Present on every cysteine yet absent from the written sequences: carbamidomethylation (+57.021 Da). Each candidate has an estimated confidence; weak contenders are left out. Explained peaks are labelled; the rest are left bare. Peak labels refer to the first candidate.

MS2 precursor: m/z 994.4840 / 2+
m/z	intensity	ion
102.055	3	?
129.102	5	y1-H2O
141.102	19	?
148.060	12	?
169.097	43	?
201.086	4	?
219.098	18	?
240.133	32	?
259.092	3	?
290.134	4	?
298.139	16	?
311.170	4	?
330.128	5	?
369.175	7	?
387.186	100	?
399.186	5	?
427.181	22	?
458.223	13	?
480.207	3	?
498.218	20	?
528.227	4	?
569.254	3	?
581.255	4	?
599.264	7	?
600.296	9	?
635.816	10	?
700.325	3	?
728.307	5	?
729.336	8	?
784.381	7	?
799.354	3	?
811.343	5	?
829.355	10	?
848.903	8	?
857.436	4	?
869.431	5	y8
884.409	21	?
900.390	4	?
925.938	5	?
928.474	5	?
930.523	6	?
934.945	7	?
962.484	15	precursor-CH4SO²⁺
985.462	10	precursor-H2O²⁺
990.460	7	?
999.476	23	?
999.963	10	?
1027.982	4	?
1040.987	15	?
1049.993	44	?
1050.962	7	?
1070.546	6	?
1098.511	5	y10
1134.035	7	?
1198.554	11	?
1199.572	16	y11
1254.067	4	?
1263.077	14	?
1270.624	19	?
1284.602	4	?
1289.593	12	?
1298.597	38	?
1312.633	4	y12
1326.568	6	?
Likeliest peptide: M(ox)ATIDKLTNDGTYSNLSK
Est. probability: 60%
Next best: none close
Neutral mass: 1986.953 Da
Likely also present: KAAEEAEKAAAEAPAEEATETPAEEAPAAE [z=3] - y1 148.060, y2 219.098, y3 290.134, y4 387.186, y5 458.223, b6 600.296, b7 729.336, b8 857.436, b9 928.474, b11 1070.546, b13 1270.624

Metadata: The proteins were cleaved with trypsin. For these measurements the instrument was Orbitrap Exploris 480 and fragmentation was done by HCD.